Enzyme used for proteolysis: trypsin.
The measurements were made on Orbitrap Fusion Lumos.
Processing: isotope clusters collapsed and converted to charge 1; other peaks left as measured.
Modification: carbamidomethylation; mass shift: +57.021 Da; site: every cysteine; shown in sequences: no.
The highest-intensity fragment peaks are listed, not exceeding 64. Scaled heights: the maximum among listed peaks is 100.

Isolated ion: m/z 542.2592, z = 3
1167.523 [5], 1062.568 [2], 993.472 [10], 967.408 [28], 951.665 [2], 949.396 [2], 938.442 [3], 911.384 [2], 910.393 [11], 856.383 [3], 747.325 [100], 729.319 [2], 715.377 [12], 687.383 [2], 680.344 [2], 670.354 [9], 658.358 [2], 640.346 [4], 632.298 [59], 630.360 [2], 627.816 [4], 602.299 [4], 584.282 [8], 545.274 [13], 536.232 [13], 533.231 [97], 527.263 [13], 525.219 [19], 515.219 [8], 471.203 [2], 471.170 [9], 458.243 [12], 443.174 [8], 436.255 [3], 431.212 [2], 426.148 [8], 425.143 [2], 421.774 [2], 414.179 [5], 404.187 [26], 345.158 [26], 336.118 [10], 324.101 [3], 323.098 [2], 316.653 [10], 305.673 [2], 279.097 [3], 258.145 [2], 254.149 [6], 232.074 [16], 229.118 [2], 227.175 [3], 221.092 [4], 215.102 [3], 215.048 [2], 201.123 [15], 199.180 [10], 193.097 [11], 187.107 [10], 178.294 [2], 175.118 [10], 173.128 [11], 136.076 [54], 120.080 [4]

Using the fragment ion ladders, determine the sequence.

Charge 3+ and m/z 542.2592 put the neutral mass of the precursor at 1623.756 Da.

y ladder from the C-terminus, baseline water + proton = 19.018:
y1 175.118: +156.100 = R
y3 404.187: +229.069 = possibly D + N
y4 533.231: +129.044 = E
y5 632.298: +99.067 = V
y6 747.325: +115.027 = D
y7 910.393: +163.068 = Y
y8 967.408: +57.015 = G
y10 1167.523: +200.115 = possibly L/I + S, or T + V
Delta (MH+ - last y): 457.24 = a gap (residues unknown)

We read the b series from the N-terminus, starting from a proton (1.007):
b2 232.074: +231.067 = possibly A + C(+57.02)
b3 345.158: +113.084 = L/I
b4 458.243: +113.085 = L/I
b5 545.274: +87.031 = S
b6 658.358: +113.084 = L/I
b7 715.377: +57.019 = G
b9 993.472: +278.095 = possibly D + Y, or F + M, or M + M(+15.99)

Putting the steps together: <gap 231.067>LLSLGYDVE<gap 229.069>R. This is not a full sequence. Mass does not tell L from I, so L stands for either.

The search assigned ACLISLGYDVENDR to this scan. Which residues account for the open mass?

231.067: AC[+57.0215], 231.068 by calculation
229.069: ND, 229.070 by calculation
Whole peptide: calculated 1623.756 Da, measured 1623.756.

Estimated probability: 0.99
Annotation:
y1: 175.118
y3: 404.187
y4: 533.231
y5: 632.298
y5^2: 316.653
y6: 747.325
y7: 910.393
y8: 967.408
y10: 1167.523
b2: 232.074
b3: 345.158
b4: 458.243
b5: 545.274
b6: 658.358
b7: 715.377
b9: 993.472
y4-18: 515.219
y6-18: 729.319
y8-18: 949.396
b5-18: 527.263
b6-18: 640.346
a6: 630.360
a7: 687.383
internal-IS-28: 173.128
internal-DV-28: 187.107
internal-GY-28: 193.097
internal-LI-28: 199.180
internal-IS: 201.123
internal-DV: 215.102
internal-GY: 221.092
internal-LI: 227.175
internal-VE: 229.118
internal-SLG: 258.145
internal-YD: 279.097
internal-GYD: 336.118
immonium Y: 136.076